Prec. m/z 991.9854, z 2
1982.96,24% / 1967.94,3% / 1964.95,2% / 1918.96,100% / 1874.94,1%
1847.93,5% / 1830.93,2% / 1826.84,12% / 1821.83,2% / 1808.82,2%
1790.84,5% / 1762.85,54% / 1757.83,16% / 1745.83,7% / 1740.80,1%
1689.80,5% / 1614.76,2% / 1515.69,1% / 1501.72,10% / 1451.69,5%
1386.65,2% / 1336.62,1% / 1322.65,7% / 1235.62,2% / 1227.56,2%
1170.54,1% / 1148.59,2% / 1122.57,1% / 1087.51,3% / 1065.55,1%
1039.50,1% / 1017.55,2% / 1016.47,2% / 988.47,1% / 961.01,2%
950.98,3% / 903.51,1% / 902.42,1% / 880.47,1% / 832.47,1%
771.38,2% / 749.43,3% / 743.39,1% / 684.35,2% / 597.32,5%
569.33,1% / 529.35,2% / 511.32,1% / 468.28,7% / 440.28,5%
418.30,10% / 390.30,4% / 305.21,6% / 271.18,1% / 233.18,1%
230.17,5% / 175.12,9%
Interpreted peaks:
  175.12 y1+
  271.18 y2-NH3+
  305.21 whole tag
  440.28 a1+
  468.28 b1+
  529.35 y5+
  569.33 a2+
  597.32 b2+
  684.35 b3+
  743.39 a4+
  749.43 y7+
  771.38 b4+
  832.47 y8-CH4SO+
  902.42 b5+
  903.51 y9-CH4SO+
  988.47 a6+
  1016.47 b6+
  1017.55 y10-CH4SO+
  1087.51 b7+
  1148.59 y11-CH4SO+
  1170.54 b8-CH4SO+
  1227.56 b9-CH4SO+
  1235.62 y12-CH4SO+
  1322.65 y13-CH4SO+
  1386.65 y13+
  1451.69 y14-CH4SO+
  1515.69 y14+
  1790.84 b14-H2O+
  1982.96 precursor+
Putative peptide: [TMTpro]-YESSMNAM[Oxidation]GYGALIR (85%); or [TMTpro]-YESSM[Oxidation]NAMGYGALIR (5%)
The site of the modification is ambiguous.
Formula: C79[13C]7H136N20[15N]2O27S2; Calculated mass: 1981.9562 Da; Mass error: +0.0 ppm; Source protein: Leucine-rich PPR motif-containing protein, mitochondrial (LRPPRC, A0A9F2NB06); Position in protein: 687-701; Organism: Python bivittatus

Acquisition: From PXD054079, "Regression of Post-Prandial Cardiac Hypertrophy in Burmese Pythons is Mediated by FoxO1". The sample was taken from Python bivittatus. Protein cleavage by trypsin. Note that the instrument was Q Exactive HF-X. Note that fragments of known charge are reported as if singly charged.